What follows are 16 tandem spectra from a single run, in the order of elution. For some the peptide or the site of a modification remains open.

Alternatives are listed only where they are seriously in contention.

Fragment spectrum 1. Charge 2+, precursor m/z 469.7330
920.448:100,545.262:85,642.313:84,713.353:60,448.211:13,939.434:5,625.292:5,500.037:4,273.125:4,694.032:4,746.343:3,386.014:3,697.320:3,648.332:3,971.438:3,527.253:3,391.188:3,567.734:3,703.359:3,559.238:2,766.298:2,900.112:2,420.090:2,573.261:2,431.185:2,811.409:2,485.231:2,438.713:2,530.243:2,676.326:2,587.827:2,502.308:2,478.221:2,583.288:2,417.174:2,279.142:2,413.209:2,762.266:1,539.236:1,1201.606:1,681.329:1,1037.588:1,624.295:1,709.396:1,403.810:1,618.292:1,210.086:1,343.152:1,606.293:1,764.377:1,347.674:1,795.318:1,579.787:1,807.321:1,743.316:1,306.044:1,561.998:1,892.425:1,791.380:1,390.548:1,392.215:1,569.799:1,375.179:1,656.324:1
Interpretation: QPAPPGSER
Estimated confidence: near certain
Not ruled out: n/a
Fragment assignments:
391.19  y3 +SER
448.21  y4 +G
545.26  y5 +P
642.31  y6 +P
713.35  y7 +A
431.19  y4-NH3
527.25  y5-H2O
624.30  y6-H2O
625.29  y6-NH3
279.14  b3-H2O
618.29  b7-NH3
746.34  b8-H2O

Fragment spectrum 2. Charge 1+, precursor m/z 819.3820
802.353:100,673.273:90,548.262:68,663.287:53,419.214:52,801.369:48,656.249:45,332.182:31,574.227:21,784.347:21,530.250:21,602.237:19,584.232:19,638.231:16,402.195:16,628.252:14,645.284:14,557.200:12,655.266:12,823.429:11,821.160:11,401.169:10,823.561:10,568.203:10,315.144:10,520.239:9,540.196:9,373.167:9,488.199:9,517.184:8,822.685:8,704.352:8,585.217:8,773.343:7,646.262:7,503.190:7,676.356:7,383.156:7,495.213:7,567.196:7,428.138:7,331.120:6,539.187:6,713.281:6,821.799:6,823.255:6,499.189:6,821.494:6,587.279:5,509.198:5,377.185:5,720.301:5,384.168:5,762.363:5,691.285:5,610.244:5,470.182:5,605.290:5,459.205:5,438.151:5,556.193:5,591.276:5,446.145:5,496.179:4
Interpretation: VEDGSNAK
Estimated confidence: very likely
Not ruled out: n/a
Fragment assignments:
332.18  y3 +NAK
419.21  y4 +S
591.28  y6 +DG
720.30  y7 +E
401.17  b4
488.20  b5 +S
602.24  b6 +N
673.27  b7 +A
402.20  y4-NH3
459.21  y5-NH3
574.23  y6-NH3
383.16  b4-H2O
470.18  b5-H2O
584.23  b6-H2O
585.22  b6-NH3
655.27  b7-H2O
656.25  b7-NH3
373.17  a4
645.28  a7
801.37  precursor-H2O
802.35  precursor-NH3

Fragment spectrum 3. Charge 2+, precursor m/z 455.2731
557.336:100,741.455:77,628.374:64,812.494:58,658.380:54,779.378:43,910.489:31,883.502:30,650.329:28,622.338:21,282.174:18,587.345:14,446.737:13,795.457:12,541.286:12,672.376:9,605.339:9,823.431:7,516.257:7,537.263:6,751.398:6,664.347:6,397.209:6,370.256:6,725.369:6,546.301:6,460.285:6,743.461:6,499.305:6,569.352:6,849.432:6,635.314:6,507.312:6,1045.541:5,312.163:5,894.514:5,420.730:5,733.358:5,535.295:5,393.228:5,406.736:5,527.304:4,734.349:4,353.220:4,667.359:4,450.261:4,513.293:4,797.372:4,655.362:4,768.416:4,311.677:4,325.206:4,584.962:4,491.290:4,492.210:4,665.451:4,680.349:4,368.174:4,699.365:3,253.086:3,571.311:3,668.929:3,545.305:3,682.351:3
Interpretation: PALAPVVSR
Estimated confidence: very likely
Not ruled out: n/a
Fragment assignments:
460.29  y4
557.34  y5 +P
628.37  y6 +A
741.46  y7 +L
812.49  y8 +A
353.22  b4
282.17  internal LAP

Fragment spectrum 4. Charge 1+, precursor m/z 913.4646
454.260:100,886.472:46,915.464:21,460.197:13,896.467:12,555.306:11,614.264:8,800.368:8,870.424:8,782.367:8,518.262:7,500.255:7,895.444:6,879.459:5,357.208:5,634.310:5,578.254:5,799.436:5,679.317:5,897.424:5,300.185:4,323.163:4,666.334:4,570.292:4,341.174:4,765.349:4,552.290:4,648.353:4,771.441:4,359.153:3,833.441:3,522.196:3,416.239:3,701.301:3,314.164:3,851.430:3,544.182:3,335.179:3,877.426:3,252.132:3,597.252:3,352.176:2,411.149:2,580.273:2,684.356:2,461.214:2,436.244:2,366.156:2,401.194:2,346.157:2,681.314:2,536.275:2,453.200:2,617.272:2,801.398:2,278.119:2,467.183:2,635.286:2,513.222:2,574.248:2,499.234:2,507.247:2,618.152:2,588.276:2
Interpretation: TQETPGPAL
Estimated confidence: very likely
Not ruled out: n/a
Fragment assignments:
300.19  y3 +PAL
357.21  y4 +G
454.26  y5 +P
555.31  y6 +T
684.36  y7 +E
359.15  b3 +TQE
460.20  b4 +T
614.26  b6 +PG
782.37  b8 +PA
666.33  y7-H2O
597.25  b6-NH3
765.35  b8-NH3
895.44  precursor-H2O
252.13  internal PGP
323.16  internal PGPA

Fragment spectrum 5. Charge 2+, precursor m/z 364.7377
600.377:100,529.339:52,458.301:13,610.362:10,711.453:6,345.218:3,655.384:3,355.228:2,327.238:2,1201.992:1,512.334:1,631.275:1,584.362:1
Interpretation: no peptide assigned

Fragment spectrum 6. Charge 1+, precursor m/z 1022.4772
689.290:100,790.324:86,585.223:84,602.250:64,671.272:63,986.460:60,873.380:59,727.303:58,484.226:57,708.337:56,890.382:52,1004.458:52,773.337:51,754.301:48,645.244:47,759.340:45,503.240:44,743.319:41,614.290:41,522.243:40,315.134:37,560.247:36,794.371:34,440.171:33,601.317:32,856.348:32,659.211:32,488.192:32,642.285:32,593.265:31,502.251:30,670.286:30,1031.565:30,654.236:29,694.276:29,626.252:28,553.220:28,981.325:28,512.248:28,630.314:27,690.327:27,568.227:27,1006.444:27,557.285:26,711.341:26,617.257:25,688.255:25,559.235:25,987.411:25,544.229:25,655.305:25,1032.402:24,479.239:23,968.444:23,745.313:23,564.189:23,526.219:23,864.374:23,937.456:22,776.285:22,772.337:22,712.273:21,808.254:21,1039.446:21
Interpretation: WQADTSTTL
Estimated confidence: very likely
Not ruled out: n/a
Fragment assignments:
708.34  y7
315.13  b2 +WQ
602.25  b5 +ADT
689.29  b6 +S
790.32  b7 +T
690.33  y7-H2O
585.22  b5-NH3
671.27  b6-H2O
772.34  b7-H2O
873.38  b8-H2O
1004.46  precursor-H2O

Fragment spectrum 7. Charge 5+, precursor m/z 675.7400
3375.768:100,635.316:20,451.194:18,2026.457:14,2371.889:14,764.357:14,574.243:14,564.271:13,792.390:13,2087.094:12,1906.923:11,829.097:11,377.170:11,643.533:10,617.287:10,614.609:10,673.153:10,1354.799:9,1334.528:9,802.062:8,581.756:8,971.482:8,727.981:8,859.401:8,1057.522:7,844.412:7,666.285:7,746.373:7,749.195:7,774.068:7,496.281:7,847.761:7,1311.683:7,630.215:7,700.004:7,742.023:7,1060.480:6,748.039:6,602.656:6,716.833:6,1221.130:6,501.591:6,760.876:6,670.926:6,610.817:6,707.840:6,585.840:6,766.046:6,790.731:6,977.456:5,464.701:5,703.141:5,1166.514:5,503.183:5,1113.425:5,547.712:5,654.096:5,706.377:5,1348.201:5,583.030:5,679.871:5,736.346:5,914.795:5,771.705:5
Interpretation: unassigned

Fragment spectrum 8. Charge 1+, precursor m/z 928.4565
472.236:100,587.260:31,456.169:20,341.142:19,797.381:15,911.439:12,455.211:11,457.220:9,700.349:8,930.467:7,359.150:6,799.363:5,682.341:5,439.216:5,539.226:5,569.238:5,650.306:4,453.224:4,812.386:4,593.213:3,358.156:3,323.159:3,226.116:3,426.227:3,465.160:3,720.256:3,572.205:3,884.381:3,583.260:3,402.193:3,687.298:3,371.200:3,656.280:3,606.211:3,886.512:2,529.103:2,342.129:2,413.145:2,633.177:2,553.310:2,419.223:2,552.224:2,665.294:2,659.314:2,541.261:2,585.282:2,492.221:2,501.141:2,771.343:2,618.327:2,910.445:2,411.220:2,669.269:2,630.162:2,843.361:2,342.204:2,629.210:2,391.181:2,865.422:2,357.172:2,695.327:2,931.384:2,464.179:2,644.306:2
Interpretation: EVIDPQDL
Estimated confidence: very likely
Not ruled out: n/a
Fragment assignments:
472.24  y4
587.26  y5 +D
700.35  y6 +I
342.20  b3 +EVI
457.22  b4 +D
682.34  b6 +PQ
797.38  b7 +D
357.17  y3-H2O
455.21  y4-NH3
569.24  y5-H2O
439.22  b4-H2O
665.29  b6-NH3
910.45  precursor-H2O
911.44  precursor-NH3
226.12  internal PQ
341.14  internal DPQ
456.17  internal DPQD

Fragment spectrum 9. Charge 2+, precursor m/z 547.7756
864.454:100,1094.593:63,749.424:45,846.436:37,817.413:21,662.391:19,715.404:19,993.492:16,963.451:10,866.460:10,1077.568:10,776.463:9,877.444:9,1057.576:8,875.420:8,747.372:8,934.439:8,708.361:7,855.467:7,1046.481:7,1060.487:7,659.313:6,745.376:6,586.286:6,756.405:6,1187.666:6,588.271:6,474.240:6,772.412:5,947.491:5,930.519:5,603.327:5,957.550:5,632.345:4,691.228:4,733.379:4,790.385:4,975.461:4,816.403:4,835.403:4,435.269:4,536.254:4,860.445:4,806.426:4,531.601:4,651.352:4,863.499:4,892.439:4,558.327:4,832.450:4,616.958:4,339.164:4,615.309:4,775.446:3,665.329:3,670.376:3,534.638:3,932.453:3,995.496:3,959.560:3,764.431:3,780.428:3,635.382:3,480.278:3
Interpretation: TEDSNLRLF
Estimated confidence: near certain
Not ruled out: n/a
Fragment assignments:
435.27  y3 +RLF
662.39  y5 +NL
749.42  y6 +S
864.45  y7 +D
993.49  y8 +E
846.44  y7-H2O

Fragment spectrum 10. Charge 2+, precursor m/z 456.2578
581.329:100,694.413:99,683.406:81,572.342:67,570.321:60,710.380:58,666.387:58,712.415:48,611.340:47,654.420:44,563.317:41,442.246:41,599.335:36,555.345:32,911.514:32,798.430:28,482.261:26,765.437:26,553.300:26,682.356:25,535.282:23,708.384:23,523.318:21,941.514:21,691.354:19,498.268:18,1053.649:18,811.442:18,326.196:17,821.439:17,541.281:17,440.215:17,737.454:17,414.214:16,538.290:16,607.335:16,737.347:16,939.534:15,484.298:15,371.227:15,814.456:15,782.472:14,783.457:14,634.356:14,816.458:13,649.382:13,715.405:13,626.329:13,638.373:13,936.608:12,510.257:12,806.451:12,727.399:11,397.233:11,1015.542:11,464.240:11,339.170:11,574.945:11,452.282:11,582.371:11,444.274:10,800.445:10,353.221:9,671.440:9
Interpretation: LPAAEALVQ
Estimated confidence: very likely
Not ruled out: n/a
Fragment assignments:
798.43  y8
353.22  b4
482.26  b5 +E
553.30  b6 +A
666.39  b7 +L
765.44  b8 +V
541.28  y5-H2O
464.24  b5-H2O
535.28  b6-H2O
737.45  a8
911.51  precursor

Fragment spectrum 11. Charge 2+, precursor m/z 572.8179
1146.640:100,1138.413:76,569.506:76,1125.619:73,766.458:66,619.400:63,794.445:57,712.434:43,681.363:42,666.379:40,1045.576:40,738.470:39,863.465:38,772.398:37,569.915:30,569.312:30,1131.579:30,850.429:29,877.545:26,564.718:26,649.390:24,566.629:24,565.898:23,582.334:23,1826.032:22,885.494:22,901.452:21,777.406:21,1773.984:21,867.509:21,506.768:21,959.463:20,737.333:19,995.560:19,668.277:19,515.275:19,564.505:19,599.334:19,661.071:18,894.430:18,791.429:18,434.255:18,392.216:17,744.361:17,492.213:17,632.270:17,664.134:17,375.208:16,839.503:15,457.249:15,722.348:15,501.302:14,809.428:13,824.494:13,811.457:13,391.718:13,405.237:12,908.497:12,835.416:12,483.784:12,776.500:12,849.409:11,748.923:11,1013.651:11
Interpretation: unknown

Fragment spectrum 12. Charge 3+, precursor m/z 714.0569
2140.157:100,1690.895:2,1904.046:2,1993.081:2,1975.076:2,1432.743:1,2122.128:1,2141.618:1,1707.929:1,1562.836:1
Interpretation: [Acetyl]-AASAARGAAALRRSINQPVAF
Estimated confidence: toss-up
Not ruled out: ELGPRKAGLILSQLGDLSSW (long shot)
Another sequence also explains some of the peaks.
Fragment assignments, taking the likeliest candidate:
1707.93  b17
1904.05  b19 +PV
1975.08  b20 +A
1562.84  b16-NH3
1690.90  b17-NH3
2140.16  precursor

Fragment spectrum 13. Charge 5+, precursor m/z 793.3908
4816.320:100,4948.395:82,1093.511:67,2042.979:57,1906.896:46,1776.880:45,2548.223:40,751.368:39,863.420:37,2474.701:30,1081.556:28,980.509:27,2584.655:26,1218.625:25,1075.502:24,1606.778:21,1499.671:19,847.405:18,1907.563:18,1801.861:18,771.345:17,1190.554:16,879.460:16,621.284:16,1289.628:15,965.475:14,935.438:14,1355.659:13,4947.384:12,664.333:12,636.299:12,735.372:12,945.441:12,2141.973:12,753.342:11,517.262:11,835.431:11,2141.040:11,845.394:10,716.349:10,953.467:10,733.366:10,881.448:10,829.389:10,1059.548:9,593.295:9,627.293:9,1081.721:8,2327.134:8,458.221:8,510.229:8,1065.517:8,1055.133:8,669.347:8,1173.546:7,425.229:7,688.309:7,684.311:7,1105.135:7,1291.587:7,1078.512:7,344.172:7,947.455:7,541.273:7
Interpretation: no confident match

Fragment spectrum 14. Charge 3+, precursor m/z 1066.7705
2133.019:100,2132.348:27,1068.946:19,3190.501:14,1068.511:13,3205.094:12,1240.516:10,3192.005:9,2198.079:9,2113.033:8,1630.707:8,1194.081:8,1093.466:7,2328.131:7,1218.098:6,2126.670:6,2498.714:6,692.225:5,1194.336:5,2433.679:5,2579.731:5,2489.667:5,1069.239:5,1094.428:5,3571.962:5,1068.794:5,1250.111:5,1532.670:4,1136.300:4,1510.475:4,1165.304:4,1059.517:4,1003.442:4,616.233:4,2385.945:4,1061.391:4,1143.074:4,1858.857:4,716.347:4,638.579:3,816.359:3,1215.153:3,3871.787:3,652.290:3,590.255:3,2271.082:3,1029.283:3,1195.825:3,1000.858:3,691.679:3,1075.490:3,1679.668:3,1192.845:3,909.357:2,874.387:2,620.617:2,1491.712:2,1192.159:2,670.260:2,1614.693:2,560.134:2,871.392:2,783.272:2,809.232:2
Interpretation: unassigned

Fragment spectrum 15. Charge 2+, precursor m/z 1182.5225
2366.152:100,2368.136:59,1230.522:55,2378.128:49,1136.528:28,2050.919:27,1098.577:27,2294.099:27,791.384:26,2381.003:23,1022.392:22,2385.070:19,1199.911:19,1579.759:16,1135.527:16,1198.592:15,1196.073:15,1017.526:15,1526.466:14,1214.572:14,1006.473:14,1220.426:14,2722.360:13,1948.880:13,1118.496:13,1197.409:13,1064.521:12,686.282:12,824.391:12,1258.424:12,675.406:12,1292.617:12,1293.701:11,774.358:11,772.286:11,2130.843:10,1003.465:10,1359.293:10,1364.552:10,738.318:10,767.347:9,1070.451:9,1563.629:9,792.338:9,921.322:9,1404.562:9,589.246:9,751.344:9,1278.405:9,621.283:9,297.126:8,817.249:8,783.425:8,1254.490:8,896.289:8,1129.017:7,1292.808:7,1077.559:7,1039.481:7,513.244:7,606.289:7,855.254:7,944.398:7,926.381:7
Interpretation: unknown

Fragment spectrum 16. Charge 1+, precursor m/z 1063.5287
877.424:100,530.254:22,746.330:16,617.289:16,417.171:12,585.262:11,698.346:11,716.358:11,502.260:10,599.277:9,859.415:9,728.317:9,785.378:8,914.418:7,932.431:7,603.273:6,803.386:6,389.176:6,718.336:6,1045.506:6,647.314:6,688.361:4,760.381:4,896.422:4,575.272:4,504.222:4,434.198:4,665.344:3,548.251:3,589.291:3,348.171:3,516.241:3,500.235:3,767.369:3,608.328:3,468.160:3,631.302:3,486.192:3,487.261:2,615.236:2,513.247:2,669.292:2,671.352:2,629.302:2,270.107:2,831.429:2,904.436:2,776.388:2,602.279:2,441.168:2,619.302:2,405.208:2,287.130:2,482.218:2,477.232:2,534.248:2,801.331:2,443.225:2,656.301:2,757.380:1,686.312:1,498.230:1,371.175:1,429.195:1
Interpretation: SVPDGFLSEL
Estimated confidence: near certain
Not ruled out: n/a
Fragment assignments:
348.17  y3 +SEL
608.33  y5 +FL
665.34  y6 +G
877.42  y8 +PD
603.27  b6
716.36  b7 +L
803.39  b8 +S
932.43  b9 +E
859.42  y8-H2O
585.26  b6-H2O
698.35  b7-H2O
785.38  b8-H2O
914.42  b9-H2O
575.27  a6
688.36  a7
904.44  a9
1045.51  precursor-H2O
270.11  internal PDG
405.21  internal GFLS
417.17  internal PDGF
477.23  internal FLSE
530.25  internal PDGFL
617.29  internal PDGFLS

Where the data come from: Biological source: Homo sapiens. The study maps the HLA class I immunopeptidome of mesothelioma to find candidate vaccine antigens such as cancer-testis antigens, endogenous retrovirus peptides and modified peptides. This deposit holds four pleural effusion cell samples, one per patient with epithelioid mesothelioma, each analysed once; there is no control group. Recorded for this sample: material: pleural effusion cells; clinical group: epithelioid malignant pleural mesothelioma; extract: HLA class I peptides (W6/32 immunoprecipitation). No protease step here; the peptides were measured undigested. The experiment used Bruker Daltonics timsTOF series as its mass spectrometer.